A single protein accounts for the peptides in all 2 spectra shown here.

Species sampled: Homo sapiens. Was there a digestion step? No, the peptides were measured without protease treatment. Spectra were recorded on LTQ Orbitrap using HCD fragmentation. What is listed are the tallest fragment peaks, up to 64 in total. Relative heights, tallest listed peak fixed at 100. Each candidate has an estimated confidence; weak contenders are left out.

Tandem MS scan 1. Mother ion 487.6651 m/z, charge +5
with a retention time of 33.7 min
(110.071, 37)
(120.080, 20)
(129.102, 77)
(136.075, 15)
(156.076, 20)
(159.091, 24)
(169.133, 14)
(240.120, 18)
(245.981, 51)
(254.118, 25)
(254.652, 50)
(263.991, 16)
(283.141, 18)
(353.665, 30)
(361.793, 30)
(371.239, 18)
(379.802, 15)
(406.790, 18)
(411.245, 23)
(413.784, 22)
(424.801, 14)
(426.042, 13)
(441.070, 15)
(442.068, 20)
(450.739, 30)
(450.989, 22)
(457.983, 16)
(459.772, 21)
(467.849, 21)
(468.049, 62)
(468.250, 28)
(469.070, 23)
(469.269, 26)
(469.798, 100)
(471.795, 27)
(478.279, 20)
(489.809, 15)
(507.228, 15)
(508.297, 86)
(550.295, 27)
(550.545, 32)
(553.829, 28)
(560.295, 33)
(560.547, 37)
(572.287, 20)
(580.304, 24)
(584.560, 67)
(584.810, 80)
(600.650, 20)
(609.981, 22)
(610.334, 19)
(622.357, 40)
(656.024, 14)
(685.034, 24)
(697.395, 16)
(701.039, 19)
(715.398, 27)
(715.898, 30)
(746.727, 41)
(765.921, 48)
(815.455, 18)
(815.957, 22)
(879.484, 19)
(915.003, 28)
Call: VPGQSHAQVTWHKRGGSLPVRH
Confidence: very strong, 99%
Also possible: none found
Fragment annotation: 110.07 -> imm. H, 156.08 -> y(1), 159.09 -> imm. W, 169.13 -> a(2), 254.65 -> y(4)++, 283.14 -> internal-PGQ, 411.25 -> y(3), 467.85 -> y(21)^5, 507.23 -> internal-PGQSH, 508.30 -> y(4), 553.83 -> y(10)++, 610.33 -> y(16)+++, 622.36 -> y(11)++, 656.02 -> y(17)+++, 685.03 -> y(18)+++, 715.40 -> y(12)++, 715.90 -> y(12)++ M+1, 746.73 -> y(20)+++, 765.92 -> y(13)++, 815.46 -> y(14)++, 815.96 -> y(14)++ M+1, 879.48 -> y(15)++, 915.00 -> y(16)++

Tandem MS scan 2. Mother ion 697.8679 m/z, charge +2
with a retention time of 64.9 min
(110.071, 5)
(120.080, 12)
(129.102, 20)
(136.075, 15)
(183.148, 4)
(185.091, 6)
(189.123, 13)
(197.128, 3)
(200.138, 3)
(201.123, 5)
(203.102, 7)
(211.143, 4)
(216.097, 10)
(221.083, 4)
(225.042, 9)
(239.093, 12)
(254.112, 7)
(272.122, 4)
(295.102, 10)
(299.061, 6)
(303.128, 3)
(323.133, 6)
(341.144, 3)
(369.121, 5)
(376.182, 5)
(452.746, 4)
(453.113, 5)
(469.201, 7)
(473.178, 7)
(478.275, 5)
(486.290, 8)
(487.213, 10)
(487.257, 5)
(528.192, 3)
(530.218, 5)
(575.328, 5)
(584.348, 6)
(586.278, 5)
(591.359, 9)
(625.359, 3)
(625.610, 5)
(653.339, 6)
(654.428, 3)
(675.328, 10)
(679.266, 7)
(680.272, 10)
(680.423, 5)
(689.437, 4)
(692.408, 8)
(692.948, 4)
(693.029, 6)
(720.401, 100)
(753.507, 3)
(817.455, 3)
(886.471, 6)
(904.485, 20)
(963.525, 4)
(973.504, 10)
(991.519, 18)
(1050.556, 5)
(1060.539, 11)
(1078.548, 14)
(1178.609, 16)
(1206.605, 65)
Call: [-17.0265]-QPIRIEPSSSQVA
Confidence: very strong, 99%
Also possible: none found
Fragment annotation: 183.15 -> internal-PI-CO, 185.09 -> internal-PS, 189.12 -> y(2), 211.14 -> internal-PI, 216.10 -> internal-SQ, 254.11 -> internal-PSS-H2O, 272.12 -> internal-PSS, 303.13 -> internal-SSQ, 452.75 -> b(8)++, 478.28 -> b(4), 487.21 -> internal-PSSSQ, 487.26 -> b(9)-H2O++, 586.28 -> internal-PSSSQV, 591.36 -> b(5), 653.34 -> b(12)++, 675.33 -> y(7), 692.41 -> a(6), 720.40 -> b(6), 817.46 -> b(7), 886.47 -> b(8)-H2O, 904.49 -> b(8), 963.53 -> a(9), 973.50 -> b(9)-H2O, 991.52 -> b(9), 1050.56 -> a(10), 1060.54 -> b(10)-H2O, 1078.55 -> b(10), 1178.61 -> a(11), 1206.61 -> b(11)

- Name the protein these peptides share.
  Basement membrane-specific heparan sulfate proteoglycan core protein (HSPG2, P98160).